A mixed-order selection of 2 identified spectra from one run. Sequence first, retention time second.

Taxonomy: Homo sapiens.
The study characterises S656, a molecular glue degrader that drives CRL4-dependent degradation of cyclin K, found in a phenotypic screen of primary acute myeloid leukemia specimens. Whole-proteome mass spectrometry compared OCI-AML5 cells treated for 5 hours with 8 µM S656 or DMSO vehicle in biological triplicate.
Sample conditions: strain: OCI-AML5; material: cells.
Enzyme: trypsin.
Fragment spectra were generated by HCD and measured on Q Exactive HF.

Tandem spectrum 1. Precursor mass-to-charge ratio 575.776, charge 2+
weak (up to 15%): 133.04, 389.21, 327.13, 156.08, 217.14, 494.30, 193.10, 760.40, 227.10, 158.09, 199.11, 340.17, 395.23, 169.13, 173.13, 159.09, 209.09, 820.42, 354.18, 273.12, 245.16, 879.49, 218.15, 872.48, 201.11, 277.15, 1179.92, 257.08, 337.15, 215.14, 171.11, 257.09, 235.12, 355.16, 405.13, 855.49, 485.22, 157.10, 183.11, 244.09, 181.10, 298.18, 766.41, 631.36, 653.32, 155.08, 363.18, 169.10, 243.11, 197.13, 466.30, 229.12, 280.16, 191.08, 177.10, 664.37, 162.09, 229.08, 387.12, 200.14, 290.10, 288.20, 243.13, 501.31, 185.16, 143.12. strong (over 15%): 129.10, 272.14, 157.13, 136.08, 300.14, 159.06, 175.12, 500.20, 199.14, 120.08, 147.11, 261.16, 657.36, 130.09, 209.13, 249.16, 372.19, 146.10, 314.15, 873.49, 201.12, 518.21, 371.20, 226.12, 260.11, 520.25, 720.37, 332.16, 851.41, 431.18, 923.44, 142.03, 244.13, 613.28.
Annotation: y1 147.11; y2 261.16; y3 389.21; y4 520.25; y6 720.37; y7 851.41; b2 300.14; b3 431.18; b4 518.21; y1-H2O 129.10; y1-NH3 130.09; y2-NH3 244.13; y3-H2O 371.20; y3-NH3 372.19; b4-H2O 500.20; b5-H2O 613.28; a2 272.14; int. MSL-H2O 314.15; int. MSL 332.16; imm C(cam) 133.04
Peptide matches:
1) (+26)-LC(cam)MSLMQNK | 0.90
Retention time: 87.4 min

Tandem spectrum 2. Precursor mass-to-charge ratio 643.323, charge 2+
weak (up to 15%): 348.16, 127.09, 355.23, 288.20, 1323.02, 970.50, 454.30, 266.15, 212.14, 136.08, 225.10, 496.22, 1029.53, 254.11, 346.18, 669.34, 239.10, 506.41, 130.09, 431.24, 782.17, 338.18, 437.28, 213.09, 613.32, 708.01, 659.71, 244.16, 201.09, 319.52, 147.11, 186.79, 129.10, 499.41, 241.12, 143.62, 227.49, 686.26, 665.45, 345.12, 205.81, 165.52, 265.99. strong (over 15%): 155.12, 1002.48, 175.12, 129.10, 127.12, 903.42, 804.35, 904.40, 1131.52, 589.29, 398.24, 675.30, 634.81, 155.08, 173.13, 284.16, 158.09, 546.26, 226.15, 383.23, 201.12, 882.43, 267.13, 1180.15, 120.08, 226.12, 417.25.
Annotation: y1 175.12; y3 346.18; y5 546.26; y6 675.30; y7 804.35; y8 903.42; y9 1002.48; y10 1131.52; b1 155.12; b2 284.16; b3 383.23; y1-NH3 158.09; b2-H2O 266.15; b2-NH3 267.13; a1 127.12; a3 355.23; prec-NH3 2+ 634.81; int. EA 201.09
Peptide matches:
1) (+26)-KEVVEEAENGR | 0.90
Retention time: 31.6 min